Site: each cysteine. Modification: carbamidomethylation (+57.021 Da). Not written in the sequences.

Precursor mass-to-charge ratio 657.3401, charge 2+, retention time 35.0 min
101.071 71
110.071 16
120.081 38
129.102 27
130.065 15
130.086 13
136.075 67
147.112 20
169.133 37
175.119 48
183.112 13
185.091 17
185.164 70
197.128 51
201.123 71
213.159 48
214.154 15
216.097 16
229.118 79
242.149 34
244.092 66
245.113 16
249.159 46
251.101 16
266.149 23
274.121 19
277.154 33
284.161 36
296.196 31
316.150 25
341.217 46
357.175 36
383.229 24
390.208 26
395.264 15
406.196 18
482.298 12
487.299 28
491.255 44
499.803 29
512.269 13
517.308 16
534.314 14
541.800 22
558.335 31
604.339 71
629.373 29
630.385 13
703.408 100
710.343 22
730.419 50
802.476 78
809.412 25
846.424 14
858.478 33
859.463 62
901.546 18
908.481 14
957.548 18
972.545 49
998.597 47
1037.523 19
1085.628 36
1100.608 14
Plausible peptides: {"YLEVVVTGYDR": "99%"}
PTMs: none
Formula: C60H92N14O19
Monoisotopic mass: 1312.6663 Da
Precursor mass error: -0.5 ppm
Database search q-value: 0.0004
Measured neutral mass: 1312.666 Da
Order not shown by the fragments: Y1-L2, V6-D10
Annotated peaks: 175.119: y1; 710.343: y6; 809.412: y7; 908.481: y8; 1037.523: y9; 277.154: b2; 406.196: b3; 249.159: a2; 136.075: imm Y
Further peaks fit a co-eluting peptide: VESPVVVITGASR/2 at m/z 657.38, with 229.118: b2; 316.150: b3; 390.208: y4; 491.255: y5; 512.269: b5; 604.339: y6; 703.408: y7; 802.476: y8; 901.546: y9; 998.597: y10; 1085.628: y11

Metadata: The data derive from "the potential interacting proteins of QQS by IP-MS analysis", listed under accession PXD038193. Sampled organism(s): Arabidopsis thaliana. Conditions of this sample: material: anthers; time: flower stage 12-15; genotype: wild type; extract: anti-FLAG immunoprecipitation. The digesting enzyme was trypsin. Fragmentation by HCD; spectra measured on LTQ.